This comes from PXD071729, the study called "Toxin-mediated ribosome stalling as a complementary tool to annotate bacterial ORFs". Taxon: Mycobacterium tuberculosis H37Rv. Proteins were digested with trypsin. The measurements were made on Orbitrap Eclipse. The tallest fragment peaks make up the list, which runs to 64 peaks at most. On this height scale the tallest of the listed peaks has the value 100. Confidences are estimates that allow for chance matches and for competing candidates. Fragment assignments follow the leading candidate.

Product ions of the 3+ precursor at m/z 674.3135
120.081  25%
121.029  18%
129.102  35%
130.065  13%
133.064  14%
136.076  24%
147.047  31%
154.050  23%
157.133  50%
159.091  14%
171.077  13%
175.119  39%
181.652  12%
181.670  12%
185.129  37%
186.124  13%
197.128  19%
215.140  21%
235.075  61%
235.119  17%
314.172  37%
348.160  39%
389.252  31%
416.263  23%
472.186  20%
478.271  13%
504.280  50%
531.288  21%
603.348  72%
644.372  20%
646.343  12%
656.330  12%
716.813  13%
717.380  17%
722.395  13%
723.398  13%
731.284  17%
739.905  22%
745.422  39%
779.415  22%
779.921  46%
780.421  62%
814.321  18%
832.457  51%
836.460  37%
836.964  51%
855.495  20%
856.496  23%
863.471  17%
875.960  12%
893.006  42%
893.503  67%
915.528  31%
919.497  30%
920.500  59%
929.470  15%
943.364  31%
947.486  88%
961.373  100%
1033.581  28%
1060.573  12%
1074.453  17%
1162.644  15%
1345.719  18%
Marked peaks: 175.119 y1 +R, 389.252 y3 +TI, 504.280 y4 +D, 603.348 y5 +V, 745.422 y7 +AA, 832.457 y8 +S, 947.486 y9 +D, 1060.573 y10 +I, 235.119 b2 +HP, 731.284 b5 +DYW[Dioxidation], 961.373 b7 +TE, 1074.453 b8 +I, 186.124 y3-18^2+, 929.470 y9-18, 814.321 b6-18, 943.364 b7-18, 472.186 b7-18^2+, 136.076 Y immonium, 159.091 W immonium
Ranking:
  HPDYW[Dioxidation]TEIDSAAVDTIR (prob. 85%)
  other (prob. 15%)
Molecular formula: C88H129N23O32